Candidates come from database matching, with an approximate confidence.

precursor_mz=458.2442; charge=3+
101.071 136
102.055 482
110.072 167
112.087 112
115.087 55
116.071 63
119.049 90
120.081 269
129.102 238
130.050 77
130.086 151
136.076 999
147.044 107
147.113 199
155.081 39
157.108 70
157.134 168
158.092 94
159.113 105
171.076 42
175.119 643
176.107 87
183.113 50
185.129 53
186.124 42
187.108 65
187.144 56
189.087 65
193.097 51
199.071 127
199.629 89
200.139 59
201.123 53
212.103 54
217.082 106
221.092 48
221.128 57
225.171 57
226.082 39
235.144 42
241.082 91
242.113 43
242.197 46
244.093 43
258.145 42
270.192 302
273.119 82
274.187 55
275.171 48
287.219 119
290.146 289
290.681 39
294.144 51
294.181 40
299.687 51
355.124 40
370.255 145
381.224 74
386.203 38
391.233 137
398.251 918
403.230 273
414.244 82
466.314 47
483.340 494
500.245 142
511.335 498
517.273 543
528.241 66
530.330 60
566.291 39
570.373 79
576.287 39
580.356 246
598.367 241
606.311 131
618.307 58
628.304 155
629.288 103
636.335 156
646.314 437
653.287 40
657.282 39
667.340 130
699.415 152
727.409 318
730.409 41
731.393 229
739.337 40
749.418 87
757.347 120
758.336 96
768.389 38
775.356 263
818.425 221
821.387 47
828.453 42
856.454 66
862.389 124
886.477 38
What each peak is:
mz,ion
175.12,y1 +R
290.15,y2 +D
403.23,y3 +L
517.27,y4 +N
646.31,y5 +E
775.36,y6 +E
862.39,y7 +S
270.19,b2 +RL
398.25,b3 +Q
199.63,b3^2+
511.34,b4 +L
598.37,b5 +S
299.69,b5^2+
727.41,b6 +E
856.45,b7 +E
157.11,y1-18
158.09,y1-17
273.12,y2-17
386.20,y3-17
500.25,y4-17
628.30,y5-18
629.29,y5-17
757.35,y6-18
758.34,y6-17
381.22,b3-17
580.36,b5-18
290.68,b5-18^2+
242.20,a2
370.26,a3
483.34,a4
570.37,a5
699.42,a6
828.45,a7
183.11,LS-18 internal
189.09,SE-28 internal
199.07,SE-18 internal
201.12,LS internal
217.08,SE internal
226.08,EN-18 internal
244.09,EN internal
101.07,immonium Q
102.06,immonium E
112.09,immonium R-17
Suggested sequence: RLQLSEENLDR (0.99)
Error: +0.1 ppm; Matched intensity: 60%; Bonds covered: 9 of 10; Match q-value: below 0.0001; Species: Dicentrarchus labrax; Neutral mass: 1371.711 Da
Probably co-isolated: YGGPNHITGSPFK/3 at m/z 458.90, with y1 147.11, b2 221.09, y2 294.18, y3 391.23, y6 636.34, y7 749.42, y8 886.48

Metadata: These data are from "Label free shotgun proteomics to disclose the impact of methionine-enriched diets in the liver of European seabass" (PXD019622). The sample was prepared from Dicentrarchus labrax. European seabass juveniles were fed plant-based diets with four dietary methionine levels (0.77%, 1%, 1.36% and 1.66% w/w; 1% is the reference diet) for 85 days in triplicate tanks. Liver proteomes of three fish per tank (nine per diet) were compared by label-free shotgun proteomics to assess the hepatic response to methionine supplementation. Recorded for this sample: material: liver; time: 85 days of feeding. Protease used: trypsin. The peptides were measured on Q Exactive.